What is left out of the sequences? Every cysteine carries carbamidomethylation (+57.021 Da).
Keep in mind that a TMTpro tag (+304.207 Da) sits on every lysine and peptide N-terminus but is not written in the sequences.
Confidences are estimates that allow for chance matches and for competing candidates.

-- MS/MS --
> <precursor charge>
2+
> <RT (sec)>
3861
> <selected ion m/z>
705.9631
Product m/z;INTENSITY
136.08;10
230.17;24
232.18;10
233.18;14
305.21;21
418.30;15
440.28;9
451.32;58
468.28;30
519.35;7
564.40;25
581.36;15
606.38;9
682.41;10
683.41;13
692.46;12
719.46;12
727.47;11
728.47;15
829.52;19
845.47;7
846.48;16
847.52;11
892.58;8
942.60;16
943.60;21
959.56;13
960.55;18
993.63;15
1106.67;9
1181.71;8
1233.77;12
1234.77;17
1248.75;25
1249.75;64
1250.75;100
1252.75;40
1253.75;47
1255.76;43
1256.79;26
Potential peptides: {"LTSIQLK": "high"}
Theoretical neutral mass: 1409.9103 Da | Matched intensity: 27% | Backbone bonds with an ion: 6 of 6 | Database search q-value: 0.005 | Observed mass: 1409.912 Da
Interpreted peaks: 305.21: intact tag, 418.30: b1, 451.32: y1, 519.35: b2, 564.40: y2, 606.38: b3, 692.46: y3, 719.46: b4, 829.52: b5-H2O, 847.52: b5, 892.58: y5, 942.60: b6-H2O, 993.63: y6

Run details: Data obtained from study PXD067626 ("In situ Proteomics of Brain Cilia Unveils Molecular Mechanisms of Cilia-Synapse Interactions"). Organism(s): Mus musculus. Sample details: extract: streptavidin-enriched biotinylated proteins; fraction: fraction 10. Proteolytic enzyme: trypsin. Fragmentation mode: HCD.